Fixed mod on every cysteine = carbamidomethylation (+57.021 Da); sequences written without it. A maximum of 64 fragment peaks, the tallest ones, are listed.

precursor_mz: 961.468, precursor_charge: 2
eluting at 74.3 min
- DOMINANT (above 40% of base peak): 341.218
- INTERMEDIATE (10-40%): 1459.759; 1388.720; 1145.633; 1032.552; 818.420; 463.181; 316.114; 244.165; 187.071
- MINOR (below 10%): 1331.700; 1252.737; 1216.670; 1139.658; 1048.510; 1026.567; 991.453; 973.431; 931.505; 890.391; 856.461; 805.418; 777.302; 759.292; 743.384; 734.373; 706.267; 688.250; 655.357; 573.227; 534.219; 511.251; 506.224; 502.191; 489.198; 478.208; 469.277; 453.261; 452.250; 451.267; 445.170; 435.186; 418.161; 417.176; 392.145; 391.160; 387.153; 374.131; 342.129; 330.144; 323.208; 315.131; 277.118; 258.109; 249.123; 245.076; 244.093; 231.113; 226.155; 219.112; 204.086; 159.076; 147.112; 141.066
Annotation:
y1: 147.112
a2: 159.076
b2: 187.071
FA internal: 219.112
y2-H2O: 226.155
AGD internal: 244.093
y2: 244.165
DE internal: 245.076
EF-CO internal: 249.123
EF internal: 277.118
AGDA internal: 315.131
b3: 316.114
y3-H2O: 323.208
y3: 341.218
DEF-H2O internal: 374.131
FAGD internal: 391.160
DEF internal: 392.145
a4: 435.186
b4-H2O: 445.170
y4-H2O: 451.267
y4-NH3: 452.250
b4: 463.181
y4: 469.277
YWQ internal: 478.208
a5: 506.224
b5: 534.219
b6-H2O: 573.227
y5: 655.357
b7-H2O: 688.250
b7: 706.267
b8-H2O: 759.292
b8: 777.302
y6: 818.420
b9: 890.391
y7: 931.505
b10-H2O: 973.431
y8: 1032.552
y9: 1145.633
y10: 1216.670
y11: 1331.700
y12: 1388.720
y13: 1459.759
Peptide: ADEFAGDALTLYWQPPK
Est. probability: 99%
Alternative assignments: none found
Elemental formula: C90H128N20O27; Theoretical neutral mass: 1920.9258 Da; Source protein: non-specific serine/threonine protein kinase (PSYICH_LOCUS4557, A0A9P0CR31); Protein positions: 6620-6636; Taxon: Psylliodes chrysocephalus; Neutral mass: 1920.921 Da; Residues whose order the peaks leave open: A1-D2

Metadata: Sample from Psylliodes chrysocephalus. The sample: material: whole body, adult females (pool of 4). For digestion, trypsin was used. MS/MS on Q Exactive, fragmentation by HCD.